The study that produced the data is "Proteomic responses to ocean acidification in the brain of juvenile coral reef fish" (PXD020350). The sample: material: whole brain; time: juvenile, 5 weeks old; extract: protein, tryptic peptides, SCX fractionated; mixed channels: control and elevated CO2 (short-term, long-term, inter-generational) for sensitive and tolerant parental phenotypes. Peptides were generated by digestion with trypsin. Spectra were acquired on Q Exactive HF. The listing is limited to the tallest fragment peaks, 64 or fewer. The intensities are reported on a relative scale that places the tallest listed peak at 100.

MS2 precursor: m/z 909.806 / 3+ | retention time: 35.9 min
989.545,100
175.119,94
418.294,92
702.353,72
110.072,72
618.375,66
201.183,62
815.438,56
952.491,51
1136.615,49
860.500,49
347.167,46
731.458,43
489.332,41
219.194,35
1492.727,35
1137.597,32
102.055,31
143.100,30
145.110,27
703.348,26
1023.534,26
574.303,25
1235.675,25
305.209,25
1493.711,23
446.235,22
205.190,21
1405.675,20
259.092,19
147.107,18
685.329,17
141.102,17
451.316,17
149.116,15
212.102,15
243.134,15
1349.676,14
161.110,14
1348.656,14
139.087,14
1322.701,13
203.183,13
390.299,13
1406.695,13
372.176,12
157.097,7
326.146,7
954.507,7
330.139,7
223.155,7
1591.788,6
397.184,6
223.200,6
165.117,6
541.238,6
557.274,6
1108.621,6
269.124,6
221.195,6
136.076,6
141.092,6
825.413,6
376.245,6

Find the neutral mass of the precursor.
First m/z − 1.00728, then × 3: 2726.396 Da.

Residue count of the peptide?
It contains 22 residues.

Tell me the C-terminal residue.
R, that is, arginine.

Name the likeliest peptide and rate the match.
[iTRAQ8plex]-LAELEEFVSGPNNAHIQQVGDR
P(correct): 99%
Lower-ranked matches: -

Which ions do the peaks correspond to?
989.545 [b6+]; 175.119 [y1+]; 418.294 [b1+]; 702.353 [y6+]; 110.072 [Imm-H]; 618.375 [b3+]; 815.438 [y7+]; 952.491 [y8+]; 1136.615 [b7+]; 860.500 [b5+]; 347.167 [y3+]; 731.458 [b4+]; 489.332 [b2+]; 1492.727 [y14+]; 1137.597 [y10+]; 102.055 [Imm-E]; 703.348 [y13++]; 1023.534 [y9+]; 574.303 [y5+]; 1235.675 [b8+]; 446.235 [y4+]; 1405.675 [y13+]; 259.092 [internal-EE]; 685.329 [y6-NH3+]; 212.102 [internal-PN]; 243.134 [internal-EL]; 1348.656 [y12+]; 1322.701 [b9+]; 390.299 [a1+]; 372.176 [internal-ELE]; 157.097 [internal-VG]; 326.146 [internal-PNN]; 330.139 [y3-NH3+]; 1591.788 [y15+]; 397.184 [internal-PNNA]; 557.274 [y5-NH3+]; 1108.621 [a7+]; 269.124 [internal-GPN]